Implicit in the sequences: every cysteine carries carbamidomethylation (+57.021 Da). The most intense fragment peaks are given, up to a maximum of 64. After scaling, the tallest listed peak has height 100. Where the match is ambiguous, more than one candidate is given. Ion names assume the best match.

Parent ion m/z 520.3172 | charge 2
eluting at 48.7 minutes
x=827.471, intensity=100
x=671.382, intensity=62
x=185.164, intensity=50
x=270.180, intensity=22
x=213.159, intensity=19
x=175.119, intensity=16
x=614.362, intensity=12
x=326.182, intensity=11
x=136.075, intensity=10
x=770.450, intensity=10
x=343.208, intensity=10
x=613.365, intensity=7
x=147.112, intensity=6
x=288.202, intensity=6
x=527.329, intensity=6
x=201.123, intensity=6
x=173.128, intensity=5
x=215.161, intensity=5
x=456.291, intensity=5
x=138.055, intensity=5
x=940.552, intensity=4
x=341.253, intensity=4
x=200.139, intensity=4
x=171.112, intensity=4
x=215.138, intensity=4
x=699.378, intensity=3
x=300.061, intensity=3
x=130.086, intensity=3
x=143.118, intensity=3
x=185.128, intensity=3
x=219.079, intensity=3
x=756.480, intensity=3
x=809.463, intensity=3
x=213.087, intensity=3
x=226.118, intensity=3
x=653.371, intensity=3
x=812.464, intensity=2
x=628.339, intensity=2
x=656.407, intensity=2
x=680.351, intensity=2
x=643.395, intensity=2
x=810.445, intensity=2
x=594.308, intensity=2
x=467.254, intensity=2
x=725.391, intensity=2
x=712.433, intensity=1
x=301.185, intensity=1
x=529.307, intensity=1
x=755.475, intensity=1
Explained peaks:
m/z 175.119: y1
m/z 343.208: y3
m/z 456.291: y4
m/z 527.329: y5
m/z 614.362: y6
m/z 671.382: y7
m/z 770.450: y8
m/z 827.471: y9
m/z 940.552: y10
m/z 213.159: b2
m/z 270.180: b3
m/z 326.182: y3-NH3
m/z 653.371: y7-H2O
m/z 809.463: y9-H2O
m/z 810.445: y9-NH3
m/z 185.164: a2
m/z 143.118: int. IG-CO
m/z 171.112: int. IG
m/z 185.128: int. AL
Sequences that fit:
1. VIGVGSALPAR 99%
Modified residues: none
Theoretical neutral mass: 1038.6186 Da
Intensity explained: 77%
Bonds covered: 9 of 10
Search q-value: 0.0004
Observed mass: 1038.620 Da

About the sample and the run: The proteins were cleaved with trypsin. Acquisition instrument: Q Exactive.